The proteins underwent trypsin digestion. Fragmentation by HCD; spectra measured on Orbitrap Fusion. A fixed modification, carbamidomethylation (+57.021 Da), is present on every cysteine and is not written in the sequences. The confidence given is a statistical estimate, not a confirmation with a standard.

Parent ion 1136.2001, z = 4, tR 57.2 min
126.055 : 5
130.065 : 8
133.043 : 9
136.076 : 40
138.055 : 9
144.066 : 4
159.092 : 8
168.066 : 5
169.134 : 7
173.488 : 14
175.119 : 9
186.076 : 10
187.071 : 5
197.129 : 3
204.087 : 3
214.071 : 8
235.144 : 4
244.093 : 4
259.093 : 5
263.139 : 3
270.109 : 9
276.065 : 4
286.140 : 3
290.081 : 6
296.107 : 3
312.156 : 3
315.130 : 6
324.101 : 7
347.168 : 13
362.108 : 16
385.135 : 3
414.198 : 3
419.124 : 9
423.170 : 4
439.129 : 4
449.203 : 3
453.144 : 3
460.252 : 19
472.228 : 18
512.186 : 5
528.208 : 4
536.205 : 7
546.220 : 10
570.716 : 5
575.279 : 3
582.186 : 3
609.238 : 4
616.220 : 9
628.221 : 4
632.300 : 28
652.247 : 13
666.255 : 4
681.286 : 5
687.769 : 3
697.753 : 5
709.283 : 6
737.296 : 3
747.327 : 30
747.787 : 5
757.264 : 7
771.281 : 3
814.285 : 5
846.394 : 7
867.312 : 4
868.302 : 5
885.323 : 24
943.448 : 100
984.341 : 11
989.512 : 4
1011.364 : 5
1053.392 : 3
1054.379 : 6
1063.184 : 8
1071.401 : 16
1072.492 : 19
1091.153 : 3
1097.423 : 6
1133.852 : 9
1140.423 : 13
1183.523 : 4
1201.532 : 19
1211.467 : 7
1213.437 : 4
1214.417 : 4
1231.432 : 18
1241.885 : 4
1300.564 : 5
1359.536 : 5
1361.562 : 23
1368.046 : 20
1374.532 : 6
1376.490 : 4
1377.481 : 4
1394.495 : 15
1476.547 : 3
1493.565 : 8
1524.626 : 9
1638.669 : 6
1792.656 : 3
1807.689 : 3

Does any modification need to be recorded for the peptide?
No, nothing to report.

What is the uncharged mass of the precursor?
By the relation M = (m/z − 1.00728) × 4, M is 4540.771 Da.

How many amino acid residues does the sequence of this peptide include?
The peptide is 39 residues long.

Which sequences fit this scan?
NPDGDEEGAWCYVADQPGDFEYCDLNYCEEPVDGDLGDR
How sure: high
Runners-up: none found

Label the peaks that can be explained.
133.043  Imm-C(cam)
136.076  Imm-Y
159.092  Imm-W
169.134  internal-PV-28
175.119  y1
187.071  internal-EG
197.129  internal-PV
235.144  internal-YV-28
244.093  internal-DQ
259.093  internal-EE
263.139  internal-YV
270.109  internal-PDG
276.065  internal-CD
286.140  internal-VAD
290.081  internal-CE
296.107  internal-CY-28
312.156  internal-PVD
315.130  internal-ADQ
324.101  internal-CY
347.168  y3
385.135  internal-PDGD
414.198  internal-VADQ
419.124  internal-CEE
423.170  internal-CYV
439.129  internal-YCD
449.203  internal-YVAD
453.144  internal-EYC
460.252  y4
472.228  y9^2+
546.220  internal-PGDFE
575.279  y5
582.186  internal-YCEE
628.221  b6
632.300  y6
681.286  y12^2+
709.283  internal-PGDFEY
747.327  y7
757.264  b7
814.285  b8
846.394  y8
867.312  b9-18
868.302  b9-17
885.323  b9
943.448  y9
1053.392  b10-18
1054.379  b10-17
1071.401  b10
1072.492  y10
1183.523  y11-18
1201.532  y11
1231.432  b11
1359.536  y23-17^2+
1361.562  y12
1368.046  y23^2+
1376.490  b12-18
1394.495  b12
1476.547  b13-17
1493.565  b13
1524.626  y13
1638.669  y14
1807.689  b16

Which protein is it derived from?
Prothrombin (F2, P00735, Bos taurus), residues 265 to 303.

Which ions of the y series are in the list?
y1, y3, y4, y5, y6, y7, y8, y9, y10, y11, y12, y13, y14 and y23.

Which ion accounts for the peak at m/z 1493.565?
Ion b13 is the peak at m/z 1493.565: the first 13 residues (NPDGDEEGAWCYV), charge 1+.